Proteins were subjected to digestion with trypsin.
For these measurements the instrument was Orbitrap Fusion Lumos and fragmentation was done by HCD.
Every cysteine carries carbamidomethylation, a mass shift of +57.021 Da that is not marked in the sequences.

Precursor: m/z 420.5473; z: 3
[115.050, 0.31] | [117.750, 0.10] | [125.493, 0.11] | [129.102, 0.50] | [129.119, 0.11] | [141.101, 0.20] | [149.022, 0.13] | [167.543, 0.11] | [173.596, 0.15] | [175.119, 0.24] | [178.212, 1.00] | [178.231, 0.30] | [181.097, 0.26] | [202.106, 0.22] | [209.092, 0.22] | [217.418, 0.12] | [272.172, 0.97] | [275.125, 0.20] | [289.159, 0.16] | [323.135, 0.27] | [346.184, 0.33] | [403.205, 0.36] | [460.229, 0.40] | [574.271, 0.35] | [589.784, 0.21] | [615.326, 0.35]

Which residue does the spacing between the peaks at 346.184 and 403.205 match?
Spacing 57.021 -> glycine (G), residue mass 57.021.

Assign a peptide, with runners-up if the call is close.
* VK[+114.0429]MAAAGGGGGGGR 99%

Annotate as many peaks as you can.
175.119 = y1 | 289.159 = y3 | 346.184 = y4 | 173.596 = y4++ | 403.205 = y5 | 202.106 = y5++ | 460.229 = y6 | 574.271 = y8 | 615.326 = b5